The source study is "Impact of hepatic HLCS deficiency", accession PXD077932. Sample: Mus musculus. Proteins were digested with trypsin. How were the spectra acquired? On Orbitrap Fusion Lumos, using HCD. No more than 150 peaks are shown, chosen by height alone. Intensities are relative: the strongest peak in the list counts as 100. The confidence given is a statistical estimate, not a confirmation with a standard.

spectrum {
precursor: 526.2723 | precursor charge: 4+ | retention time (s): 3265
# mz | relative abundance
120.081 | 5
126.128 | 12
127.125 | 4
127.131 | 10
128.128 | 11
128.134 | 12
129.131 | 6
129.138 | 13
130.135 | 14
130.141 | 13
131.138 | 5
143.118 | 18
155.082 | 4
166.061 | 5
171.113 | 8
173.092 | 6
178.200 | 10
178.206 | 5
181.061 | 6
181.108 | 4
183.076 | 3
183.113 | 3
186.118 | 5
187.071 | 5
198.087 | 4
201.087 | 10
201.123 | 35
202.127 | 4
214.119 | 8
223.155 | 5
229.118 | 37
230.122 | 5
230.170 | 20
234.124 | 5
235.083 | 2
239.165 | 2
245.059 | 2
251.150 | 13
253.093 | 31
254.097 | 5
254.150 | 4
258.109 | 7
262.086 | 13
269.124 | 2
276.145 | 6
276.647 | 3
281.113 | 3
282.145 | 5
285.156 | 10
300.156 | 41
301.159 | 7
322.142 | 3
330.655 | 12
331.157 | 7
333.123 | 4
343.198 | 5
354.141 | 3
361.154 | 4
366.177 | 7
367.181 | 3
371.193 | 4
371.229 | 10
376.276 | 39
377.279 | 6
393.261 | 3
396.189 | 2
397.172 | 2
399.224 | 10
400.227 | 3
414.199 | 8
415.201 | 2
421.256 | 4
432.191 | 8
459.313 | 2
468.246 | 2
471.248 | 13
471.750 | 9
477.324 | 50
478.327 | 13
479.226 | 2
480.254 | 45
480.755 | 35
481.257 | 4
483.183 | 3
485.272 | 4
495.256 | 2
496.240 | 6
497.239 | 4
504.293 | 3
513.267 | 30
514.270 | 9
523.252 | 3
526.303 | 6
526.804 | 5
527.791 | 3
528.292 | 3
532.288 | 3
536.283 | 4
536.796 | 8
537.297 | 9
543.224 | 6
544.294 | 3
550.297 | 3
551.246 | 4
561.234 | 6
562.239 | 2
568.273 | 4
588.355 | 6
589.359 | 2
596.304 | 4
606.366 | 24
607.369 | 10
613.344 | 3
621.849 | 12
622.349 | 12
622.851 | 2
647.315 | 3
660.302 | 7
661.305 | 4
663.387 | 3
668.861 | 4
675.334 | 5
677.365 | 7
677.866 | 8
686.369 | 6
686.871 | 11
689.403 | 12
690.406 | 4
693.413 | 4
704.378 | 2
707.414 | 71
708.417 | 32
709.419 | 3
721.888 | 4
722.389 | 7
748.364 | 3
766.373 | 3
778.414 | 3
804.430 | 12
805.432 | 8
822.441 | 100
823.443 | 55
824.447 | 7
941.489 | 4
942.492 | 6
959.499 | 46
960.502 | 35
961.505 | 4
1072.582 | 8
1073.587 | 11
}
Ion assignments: 376.276 (y1 +K(+229.16)), 477.324 (y2 +T), 239.165 (y2²⁺), 606.366 (y3 +E), 707.414 (y4 +T), 822.441 (y5 +D), 959.499 (y6 +H), 480.254 (y6²⁺), 1072.582 (y7 +I), 536.796 (y7²⁺), 621.849 (y9²⁺ +GI), 686.369 (y10²⁺ +E), 721.888 (y11²⁺ +A), 229.118 (b2 +VE), 300.156 (b3 +A), 399.224 (b4 +V), 513.267 (b5 +N), 660.302 (b6 +M(+15.99)), 459.313 (y2-H2O), 588.355 (y3-H2O), 689.403 (y4-H2O), 804.430 (y5-H2O), 941.489 (y6-H2O), 471.248 (y6-H2O²⁺), 677.365 (y10-H2O²⁺), 282.145 (b3-H2O), 495.256 (b5-H2O), 496.240 (b5-NH3), 596.304 (b6-CH4SO), 201.123 (a2), 371.229 (a4), 485.272 (a5), 143.118 (int AV-CO), 171.113 (int AV), 173.092 (int EA-CO), 183.076 (int EA-H2O), 187.071 (int EG), 201.087 (int EA), 214.119 (int VN), 223.155 (int IH-CO), 251.150 (int IH), 253.093 (int HD), 258.109 (int AEG), 262.086 (int NM(+15.99)), 285.156 (int AVN), 333.123 (int NM(+15.99)A), 354.141 (int HDT), 361.154 (int VNM(+15.99)), 366.177 (int IHD), 371.193 (int AEGI), 414.199 (int EAVN), 421.256 (int GIIH), 432.191 (int AVNM(+15.99)), 483.183 (int HDTE), 230.170 (tag ion), 126.128 (reporter), 127.125 (reporter), 127.131 (reporter), 128.128 (reporter), 128.134 (reporter), 129.131 (reporter), 129.138 (reporter), 130.135 (reporter), 130.141 (reporter), 131.138 (reporter), 202.127 (a2 iso1), 230.122 (b2 iso1), 254.097 (int HD iso1), 301.159 (b3 iso1), 367.181 (int IHD iso1), 377.279 (y1 iso1), 400.227 (b4 iso1), 415.201 (int EAVN iso1), 471.750 (y6-H2O²⁺ iso1), 478.327 (y2 iso1), 480.755 (y6²⁺ iso1), 481.257 (y6²⁺ iso2), 497.239 (b5-NH3 iso1), 514.270 (b5 iso1), 537.297 (y7²⁺ iso1), 589.359 (y3-H2O iso1), 607.369 (y3 iso1), 622.349 (y9²⁺ iso1), 622.851 (y9²⁺ iso2), 661.305 (b6 iso1), 677.866 (y10-H2O²⁺ iso1), 690.406 (y4-H2O iso1), 708.417 (y4 iso1), 709.419 (y4 iso2), 722.389 (y11²⁺ iso1), 805.432 (y5-H2O iso1), 823.443 (y5 iso1), 824.447 (y5 iso2), 960.502 (y6 iso1), 961.505 (y6 iso2)
Candidate sequences:
1) VEAVNM(+15.99)AEGIIHDTETK(+229.16) (confidence 0.99)
Modified residues: oxidation on M6 and a TMT 6/10/11-plex tag on K17 | Calculated monoisotopic mass: 2101.0564 Da | Precursor mass error: +1.7 ppm | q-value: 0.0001 | Protein: Stress-70 protein, mitochondrial (Hspa9, P38647) | Protein positions: 579-595 | Organism: Mus musculus | Neutral mass: 2101.060 Da | Order not shown by the fragments: V1-E2, G9-I10